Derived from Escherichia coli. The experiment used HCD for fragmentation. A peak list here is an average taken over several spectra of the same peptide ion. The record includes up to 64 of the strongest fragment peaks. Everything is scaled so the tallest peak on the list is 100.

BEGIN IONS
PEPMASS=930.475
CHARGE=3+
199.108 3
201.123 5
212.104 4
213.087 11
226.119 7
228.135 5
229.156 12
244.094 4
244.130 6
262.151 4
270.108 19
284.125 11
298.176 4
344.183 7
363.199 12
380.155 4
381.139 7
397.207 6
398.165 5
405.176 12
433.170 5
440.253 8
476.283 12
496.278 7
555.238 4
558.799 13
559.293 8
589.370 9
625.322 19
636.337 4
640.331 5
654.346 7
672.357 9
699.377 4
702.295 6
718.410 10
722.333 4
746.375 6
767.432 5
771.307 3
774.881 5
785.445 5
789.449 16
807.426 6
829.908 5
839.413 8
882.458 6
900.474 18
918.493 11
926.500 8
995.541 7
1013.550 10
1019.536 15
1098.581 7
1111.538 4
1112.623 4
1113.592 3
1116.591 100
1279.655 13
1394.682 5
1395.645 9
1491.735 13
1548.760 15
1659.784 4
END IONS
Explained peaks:
y2 +SR	262.151
y3 +T	363.199
y4 +I	476.283
y5 +I	589.370
y6 +E	718.410
y7 +A	789.449
y8 +E	918.493
y9 +T	1019.536
y10 +P	1116.591
y10(2+)	558.799
y11 +Y	1279.655
y11(2+)	640.331
y12 +D	1394.682
y13 +P	1491.735
y13(2+)	746.375
y14 +G	1548.760
y14(2+)	774.881
b6	672.357
b7 +L	785.445
b8 +D	900.474
b9 +I	1013.550
b10 +V	1112.623
y10-18	1098.581
y15-18	1659.784
b3-18	298.176
b6-18	654.346
b7-18	767.432
b8-18	882.458
b9-18	995.541
internal PT	199.108
internal PD	213.087
internal DQ	244.094
internal GPD	270.108
internal Q(deam)GP	284.125
internal GPDY	433.170
y10(2+) 13C	559.293
Candidate sequences:
#1 TTLDQLLDIVQ(deam)GPDYPTEAEIITSR | 99%
Modifications: deamidation on Q11; Molecular formula: C122H197N29O45; Calculated mass: 2788.4018 Da; Intensity explained: 69%